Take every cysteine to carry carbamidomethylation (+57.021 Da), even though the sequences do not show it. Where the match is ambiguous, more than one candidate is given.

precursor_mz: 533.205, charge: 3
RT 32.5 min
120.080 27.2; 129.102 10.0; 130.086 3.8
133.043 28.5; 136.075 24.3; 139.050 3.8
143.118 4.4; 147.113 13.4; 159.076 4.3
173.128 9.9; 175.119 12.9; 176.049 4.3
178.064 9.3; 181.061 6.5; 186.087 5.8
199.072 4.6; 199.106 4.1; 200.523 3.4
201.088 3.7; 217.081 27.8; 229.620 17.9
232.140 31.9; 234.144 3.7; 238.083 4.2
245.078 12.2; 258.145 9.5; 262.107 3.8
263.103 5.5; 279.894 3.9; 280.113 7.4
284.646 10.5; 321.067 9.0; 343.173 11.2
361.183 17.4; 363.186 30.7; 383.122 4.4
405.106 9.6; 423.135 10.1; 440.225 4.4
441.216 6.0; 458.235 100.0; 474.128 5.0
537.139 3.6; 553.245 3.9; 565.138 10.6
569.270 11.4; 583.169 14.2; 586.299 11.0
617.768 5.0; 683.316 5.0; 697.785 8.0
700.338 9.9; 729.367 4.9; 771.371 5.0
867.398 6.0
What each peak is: y1 +R = 175.12 | y2 +G = 232.14 | y3 +E = 361.18 | y4 +P = 458.24 | y4++ = 229.62 | y5 +Q = 586.30 | y6 +N = 700.34 | y7 +A = 771.37 | b2 +DE = 245.08 | b3 +C = 405.11 | b4 +C = 565.14 | y3-H2O = 343.17 | y4-H2O = 440.23 | y5-NH3 = 569.27 | y5-H2O++ = 284.65 | y6-NH3 = 683.32 | a2 = 217.08 | internal-AN = 186.09 | internal-FD = 263.10 | internal-CC = 321.07 | internal-CFD = 423.14 | immonium F = 120.08 | immonium C(cam) = 133.04
Candidate: DECCFDANQPEGR (prob. 99%)
PTMs: only the fixed ones
Source protein: Disintegrin and metalloproteinase domain-containing protein 10 (ADAM10, O14672)
Residues: 481-493
Species: Homo sapiens
Observed mass: 1596.593 Da

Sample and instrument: The specimen is from Homo sapiens. Conditions of this sample: material: L-PRF conditioned medium; extract: conditioned medium, 3 kDa ultrafiltration. Digest: trypsin. Setup: LTQ Orbitrap Elite, HCD.